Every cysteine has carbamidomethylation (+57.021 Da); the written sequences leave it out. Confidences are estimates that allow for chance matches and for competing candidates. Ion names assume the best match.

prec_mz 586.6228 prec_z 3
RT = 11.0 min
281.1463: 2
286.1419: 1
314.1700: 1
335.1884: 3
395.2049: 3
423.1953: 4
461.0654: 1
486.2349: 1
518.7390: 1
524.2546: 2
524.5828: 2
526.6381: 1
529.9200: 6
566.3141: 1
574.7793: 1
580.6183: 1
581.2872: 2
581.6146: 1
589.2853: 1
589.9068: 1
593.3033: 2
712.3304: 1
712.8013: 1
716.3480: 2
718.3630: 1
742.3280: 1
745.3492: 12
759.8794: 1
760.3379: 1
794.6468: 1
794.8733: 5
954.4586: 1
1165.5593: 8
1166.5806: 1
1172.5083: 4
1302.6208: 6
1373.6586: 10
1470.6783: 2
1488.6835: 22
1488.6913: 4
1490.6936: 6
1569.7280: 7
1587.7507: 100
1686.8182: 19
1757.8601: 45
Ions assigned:
335.1884 y3
1165.5593 y10
1302.6208 y11
1373.6586 y12
1488.6835 y13
1587.7507 y14
529.9200 y14^3
1686.8182 y15
593.3033 b6
1470.6783 y13-H2O
1569.7280 y14-H2O
580.6183 prec-H2O^3
1757.8601 prec
314.1700 internal VVD
423.1953 internal VDAH
760.3379 internal PHTNYF
Ranked matches:
- AVVDAHPHTNYFASTK, probability 99%
PTMs: none; Calculated monoisotopic mass: 1756.8533 Da; Mass error: -3.8 ppm; Backbone bonds with an ion: 7 of 15; Protein match: Alkyl sulfatase and related hydrolase-like protein (Amuc_2022, B2UP61); Residues: 139-154; Organism: Akkermansia muciniphila; Neutral mass: 1756.847 Da

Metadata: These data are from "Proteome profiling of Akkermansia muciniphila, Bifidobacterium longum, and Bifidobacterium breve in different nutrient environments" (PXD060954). The sample originates from Akkermansia muciniphila ATCC BAA-835. Sample conditions: strain: ATCC BAA-835; treatment: monoculture; medium: BHI base medium; material: cell pellet; time: 24 h. The proteins had been digested by trypsin. For these measurements the instrument was timsTOF Pro.